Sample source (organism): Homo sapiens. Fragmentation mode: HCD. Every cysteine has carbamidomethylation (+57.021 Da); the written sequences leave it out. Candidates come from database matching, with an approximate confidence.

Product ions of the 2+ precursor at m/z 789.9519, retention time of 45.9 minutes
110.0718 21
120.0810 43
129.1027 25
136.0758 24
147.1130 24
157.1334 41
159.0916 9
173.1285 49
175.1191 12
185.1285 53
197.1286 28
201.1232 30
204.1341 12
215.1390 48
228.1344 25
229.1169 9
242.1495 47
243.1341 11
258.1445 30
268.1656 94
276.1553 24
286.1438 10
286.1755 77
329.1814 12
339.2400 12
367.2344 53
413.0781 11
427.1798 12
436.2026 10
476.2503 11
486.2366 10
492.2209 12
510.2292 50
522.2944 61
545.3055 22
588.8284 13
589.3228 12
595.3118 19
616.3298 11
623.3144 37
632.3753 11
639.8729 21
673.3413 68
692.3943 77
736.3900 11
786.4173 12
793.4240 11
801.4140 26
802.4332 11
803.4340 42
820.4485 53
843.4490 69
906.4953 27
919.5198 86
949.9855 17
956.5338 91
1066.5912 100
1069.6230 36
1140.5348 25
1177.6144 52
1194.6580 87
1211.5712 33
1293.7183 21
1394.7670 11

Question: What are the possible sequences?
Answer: ALTVQFVQGIFVEK - confident, 99%

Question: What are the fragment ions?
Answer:
| m/z | ion |
|---|---|
| 1066.5912 | y(9) |
| 268.1656 | b(3)-H2O |
| 1194.6580 | y(10) |
| 919.5198 | y(8) |
| 286.1755 | b(3) |
| 692.3943 | y(6) |
| 522.2944 | y(4) |
| 820.4485 | y(7) |
| 367.2344 | b(4)-H2O |
| 185.1285 | b(2) |
| 1177.6144 | y(10)-NH3 |
| 173.1285 | int. TV-CO |
| 215.1390 | int. LT |
| 120.0810 | imm(F) |
| 803.4340 | y(7)-NH3 |
| 157.1334 | a(2) |
| 258.1445 | y(2)-H2O |
| 201.1232 | int. TV |
| 197.1286 | int. LT-H2O |
| 228.1344 | int. VQ |
| 129.1027 | y(1)-H2O |
| 276.1553 | y(2) |
| 147.1130 | y(1) |
| 1293.7183 | y(11) |
| 588.8284 | y(10)-H2O^2 |
| 329.1814 | int. TVQ |
| 589.3228 | y(10)-NH3^2 |
| 1394.7670 | y(12) |
| 476.2503 | int. TVQF |
| 229.1169 | int. VE |

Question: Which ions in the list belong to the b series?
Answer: b2 and b3.

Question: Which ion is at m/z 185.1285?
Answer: The ion b(2) accounts for m/z 185.1285: the first 2 residues (AL), charge 1+.